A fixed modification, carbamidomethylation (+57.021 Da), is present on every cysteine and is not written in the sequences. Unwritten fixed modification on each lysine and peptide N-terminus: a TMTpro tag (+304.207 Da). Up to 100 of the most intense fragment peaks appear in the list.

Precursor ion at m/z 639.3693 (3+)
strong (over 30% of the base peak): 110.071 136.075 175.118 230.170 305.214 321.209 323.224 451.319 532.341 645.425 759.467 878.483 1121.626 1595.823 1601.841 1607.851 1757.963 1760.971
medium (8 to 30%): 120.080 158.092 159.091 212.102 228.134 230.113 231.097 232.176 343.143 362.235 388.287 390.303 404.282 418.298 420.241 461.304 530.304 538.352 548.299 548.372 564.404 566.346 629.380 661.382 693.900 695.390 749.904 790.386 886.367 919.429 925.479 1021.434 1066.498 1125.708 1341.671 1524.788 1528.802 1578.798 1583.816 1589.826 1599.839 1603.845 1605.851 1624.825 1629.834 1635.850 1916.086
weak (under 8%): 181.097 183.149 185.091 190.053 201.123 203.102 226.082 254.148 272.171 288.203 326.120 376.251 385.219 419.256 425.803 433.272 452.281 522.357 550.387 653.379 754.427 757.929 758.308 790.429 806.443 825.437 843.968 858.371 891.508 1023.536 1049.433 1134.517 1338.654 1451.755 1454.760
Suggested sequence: IKFEMEQNLR
Chance of being right: 0.90
Mods: only the fixed ones; Formula: C73[13C]14H144N18[15N]4O23S; Theoretical neutral mass: 1915.0846 Da; Precursor mass error: +0.7 ppm; Share of listed intensity explained: 18%; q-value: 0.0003
Peak identities:
120.080 imm F
158.092 y1-NH3
175.118 y1
288.203 y2
305.214 whole tag
385.219 y3-NH3
390.303 a1
418.298 b1
425.803 b2++
530.304 y4
629.380 b5++
693.900 b6++
749.904 y9++
757.929 b7++
790.386 y6
806.443 b8-NH3++
919.429 y7
1066.498 y8
1916.086 precursor
Probable second peptide in the scan: GVAINMVTEEDK [z=3] - y1 451.319, b2 461.304, b3 532.341, y2 566.346, b4 645.425, y3 695.390, b5 759.467, y5 925.479

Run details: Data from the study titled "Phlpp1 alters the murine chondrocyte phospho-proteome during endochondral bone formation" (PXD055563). Sample origin: Mus musculus. Experimental condition: material: chondrocytes; extract: total protein (unenriched); fraction: 02. Digestion protease: trypsin. The instrument was Orbitrap Fusion Lumos.